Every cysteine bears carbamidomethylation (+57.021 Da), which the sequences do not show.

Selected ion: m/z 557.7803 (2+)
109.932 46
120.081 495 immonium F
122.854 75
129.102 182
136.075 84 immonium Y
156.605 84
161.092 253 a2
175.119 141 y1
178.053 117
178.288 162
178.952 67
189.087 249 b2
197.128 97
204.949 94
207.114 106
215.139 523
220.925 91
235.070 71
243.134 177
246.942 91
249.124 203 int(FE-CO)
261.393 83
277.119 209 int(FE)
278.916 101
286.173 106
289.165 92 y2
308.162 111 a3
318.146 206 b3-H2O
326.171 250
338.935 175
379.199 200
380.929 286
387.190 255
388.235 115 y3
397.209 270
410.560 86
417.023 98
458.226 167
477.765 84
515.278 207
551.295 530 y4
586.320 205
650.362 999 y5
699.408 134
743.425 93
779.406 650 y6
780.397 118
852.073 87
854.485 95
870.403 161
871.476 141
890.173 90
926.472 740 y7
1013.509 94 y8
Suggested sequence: TSFEVYVNR [0.99]
Modified residues: none
Chemical formula: C50H75N13O16
Monoisotopic mass: 1113.5455 Da
Error: +0.5 ppm
Share of listed intensity explained: 49%

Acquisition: The biological material was derived from Drosophila melanogaster. Recorded for this sample: strain: S2 cell line; material: cells; extract: anti-HA immunoprecipitate, in-gel digest. The digestion used trypsin. The data come from Orbitrap Fusion Lumos. Fragment peaks have been charge-reduced to 1+ wherever their charge could be determined.